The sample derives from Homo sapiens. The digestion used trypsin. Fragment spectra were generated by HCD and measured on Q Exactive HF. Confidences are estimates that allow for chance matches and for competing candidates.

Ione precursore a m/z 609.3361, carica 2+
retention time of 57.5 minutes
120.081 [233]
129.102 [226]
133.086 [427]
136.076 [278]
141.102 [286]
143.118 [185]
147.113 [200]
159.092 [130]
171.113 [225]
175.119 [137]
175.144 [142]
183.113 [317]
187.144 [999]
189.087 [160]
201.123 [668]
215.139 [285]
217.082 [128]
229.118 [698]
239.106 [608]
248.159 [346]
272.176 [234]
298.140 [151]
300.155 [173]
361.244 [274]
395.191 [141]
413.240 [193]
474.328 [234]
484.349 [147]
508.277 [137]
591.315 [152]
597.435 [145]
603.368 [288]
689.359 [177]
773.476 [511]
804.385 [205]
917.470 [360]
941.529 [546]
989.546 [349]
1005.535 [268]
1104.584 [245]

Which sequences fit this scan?
LDSEGIELITK (prob. 99%)

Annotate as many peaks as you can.
b2 = 229.118 | a2 = 201.123 | y7 = 773.476 | y9 = 989.546 | y2 = 248.159 | y5 = 603.368 | y3 = 361.244 | y10 = 1104.584 | y4 = 474.328 | y1-18 = 129.102 | y1 = 147.113 | int(GIEL) = 413.240 | int(EGI) = 300.155 | b3-18 = 298.140

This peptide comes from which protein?
Cyclin-dependent kinase 17 (CDK17, Q00537), residues 442 to 452.

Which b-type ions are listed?
b2.